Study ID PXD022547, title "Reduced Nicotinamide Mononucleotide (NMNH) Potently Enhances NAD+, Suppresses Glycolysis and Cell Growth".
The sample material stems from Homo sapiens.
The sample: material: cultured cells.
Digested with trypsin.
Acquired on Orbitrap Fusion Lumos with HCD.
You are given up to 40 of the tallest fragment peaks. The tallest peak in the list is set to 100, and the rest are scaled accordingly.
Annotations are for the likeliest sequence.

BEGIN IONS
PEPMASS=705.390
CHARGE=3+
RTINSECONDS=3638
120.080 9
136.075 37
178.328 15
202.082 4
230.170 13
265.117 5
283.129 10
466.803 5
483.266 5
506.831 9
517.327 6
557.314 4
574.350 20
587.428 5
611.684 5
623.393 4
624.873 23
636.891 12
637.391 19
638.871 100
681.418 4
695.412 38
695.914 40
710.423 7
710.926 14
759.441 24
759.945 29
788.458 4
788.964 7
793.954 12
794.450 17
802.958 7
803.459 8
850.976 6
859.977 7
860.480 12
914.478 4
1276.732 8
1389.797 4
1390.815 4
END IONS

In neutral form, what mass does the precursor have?
By the relation M = (m/z − 1.00728) × 3, M is 2113.148 Da.

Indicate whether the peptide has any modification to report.
Yes, this peptide has a TMT 6/10/11-plex tag on the N-terminus and a TMT 6/10/11-plex tag on K1.

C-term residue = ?
It is threonine (T).

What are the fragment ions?
mz,ion
283.129,y2 +YT
587.428,b1 +(tmt)-K(tmt)
466.803,b4++ +LMT
517.327,b5++ +T
574.350,b6++ +N
1276.732,b7 +E
638.871,b7++
695.412,b8++ +I
759.441,b9++ +Q
802.958,b10++ +S
859.977,b11++ +N
265.117,y2-H2O
793.954,b10-H2O++
794.450,b10-NH3++
850.976,b11-H2O++
202.082,internal SN
136.075,imm. Y
230.170,whole tag
695.914,b8++ iso1
759.945,b9++ iso1
803.459,b10++ iso1
860.480,b11++ iso1

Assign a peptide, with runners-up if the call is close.
(tmt)-K(tmt)LMTTNEIQSNIYT (confidence 0.99)